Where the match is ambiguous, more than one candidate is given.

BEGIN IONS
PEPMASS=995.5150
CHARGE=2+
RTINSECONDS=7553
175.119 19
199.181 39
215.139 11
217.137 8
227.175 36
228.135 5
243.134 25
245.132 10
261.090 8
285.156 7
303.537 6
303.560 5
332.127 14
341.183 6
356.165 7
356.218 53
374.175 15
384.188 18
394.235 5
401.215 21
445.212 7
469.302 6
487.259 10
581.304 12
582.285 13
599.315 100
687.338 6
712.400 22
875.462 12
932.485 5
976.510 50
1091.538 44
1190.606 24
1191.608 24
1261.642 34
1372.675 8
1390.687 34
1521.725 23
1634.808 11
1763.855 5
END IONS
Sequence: ILELMEAVDTYIPTPER
Certainty: very strong
Other candidates: none close
Theoretical neutral mass: 1989.0129 Da
Error: +1.3 ppm
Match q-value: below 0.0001
Taxon: Staphylococcus aureus
Residues the ladder does not order: P13-T14, P15-E16
Explained peaks:
* 175.119 = y(1)
* 199.181 = a(2)
* 215.139 = LE-CO internal
* 217.137 = LM-CO internal
* 227.175 = b(2)
* 243.134 = LE internal
* 245.132 = LM internal
* 261.090 = ME internal
* 332.127 = MEA internal
* 356.165 = ELM-H2O internal
* 356.218 = b(3)
* 374.175 = ELM internal
* 384.188 = y(3)-NH3
* 401.215 = y(3)
* 445.212 = LMEA internal
* 469.302 = b(4)
* 487.259 = LELM internal
* 581.304 = y(5)-H2O
* 582.285 = y(5)-NH3
* 599.315 = y(5)
* 687.338 = y(12)-NH3²⁺
* 712.400 = y(6)
* 875.462 = y(7)
* 976.510 = y(8)
* 1091.538 = y(9)
* 1190.606 = y(10)
* 1191.608 = y(10) M+1
* 1261.642 = y(11)
* 1372.675 = y(12)-H2O
* 1390.687 = y(12)
* 1521.725 = y(13)
* 1634.808 = y(14)
* 1763.855 = y(15)

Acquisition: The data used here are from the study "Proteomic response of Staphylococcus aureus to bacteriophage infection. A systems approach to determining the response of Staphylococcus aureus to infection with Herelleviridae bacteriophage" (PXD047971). Sampled organism(s): Staphylococcus aureus. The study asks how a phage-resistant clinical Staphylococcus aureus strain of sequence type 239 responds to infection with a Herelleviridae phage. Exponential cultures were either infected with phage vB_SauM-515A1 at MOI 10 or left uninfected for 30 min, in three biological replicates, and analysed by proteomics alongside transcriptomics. Recorded for this sample: strain: SA191REV (sequence type 239); material: cells; medium: LB. The proteins had been digested by trypsin. Mass spectrometer: Q Exactive HF.